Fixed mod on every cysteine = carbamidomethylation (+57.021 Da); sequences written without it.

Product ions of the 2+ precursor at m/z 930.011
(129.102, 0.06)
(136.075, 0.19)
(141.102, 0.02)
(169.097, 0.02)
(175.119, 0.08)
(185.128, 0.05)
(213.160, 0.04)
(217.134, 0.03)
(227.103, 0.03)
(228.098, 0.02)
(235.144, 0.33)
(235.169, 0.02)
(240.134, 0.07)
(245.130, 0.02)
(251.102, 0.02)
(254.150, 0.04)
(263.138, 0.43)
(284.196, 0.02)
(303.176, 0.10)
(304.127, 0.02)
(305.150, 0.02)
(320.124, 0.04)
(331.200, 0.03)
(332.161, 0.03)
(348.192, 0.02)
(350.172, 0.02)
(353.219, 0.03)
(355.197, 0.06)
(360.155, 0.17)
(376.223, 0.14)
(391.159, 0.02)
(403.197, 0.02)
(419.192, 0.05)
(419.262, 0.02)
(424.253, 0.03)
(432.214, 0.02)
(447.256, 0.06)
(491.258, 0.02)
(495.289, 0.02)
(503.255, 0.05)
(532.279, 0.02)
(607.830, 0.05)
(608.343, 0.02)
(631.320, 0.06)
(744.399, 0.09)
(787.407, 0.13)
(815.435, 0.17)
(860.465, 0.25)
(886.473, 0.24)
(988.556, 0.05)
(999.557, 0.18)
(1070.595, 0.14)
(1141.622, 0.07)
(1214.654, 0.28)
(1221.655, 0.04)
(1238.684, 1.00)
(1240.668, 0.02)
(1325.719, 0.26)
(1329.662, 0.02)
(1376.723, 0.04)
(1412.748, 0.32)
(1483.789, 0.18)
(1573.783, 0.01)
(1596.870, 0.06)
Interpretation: YVIASSPAALAALQAEQR
Estimated confidence: probable, 90%
Modified residues: none
Chemical formula: C82H135N23O26
Calculated mass: 1857.9949 Da
Residues the ladder does not order: Y1-V2
Peak identities: 136.08 (imm. Y); 141.10 (internal-PA-CO); 169.10 (internal-PA); 175.12 (y1); 185.13 (internal-IA); 213.16 (internal-VI); 235.14 (a2); 240.13 (internal-PAA); 245.13 (b2-H2O); 263.14 (b2); 284.20 (internal-VIA); 303.18 (y2); 353.22 (internal-PAAL); 376.22 (b3); 419.26 (a4); 424.25 (internal-PAALA); 432.21 (y3); 447.26 (b4); 495.29 (internal-PAALAA); 503.26 (y4); 631.32 (y5); 744.40 (y6); 815.44 (y7); 886.47 (y8); 999.56 (y9); 1070.60 (y10); 1141.62 (y11); 1221.66 (y12-NH3); 1238.68 (y12); 1325.72 (y13); 1412.75 (y14); 1483.79 (y15); 1596.87 (y16)

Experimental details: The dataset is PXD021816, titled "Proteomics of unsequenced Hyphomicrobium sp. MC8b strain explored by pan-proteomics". The analysed material came from Hyphomicrobium sp. MC8b. The sample: strain: MC8b; material: cells; medium: mineral minimal medium; time: exponential phase; genome: PRJEB40967. Digestion protease: trypsin. Instrument for these spectra: Q Exactive HF.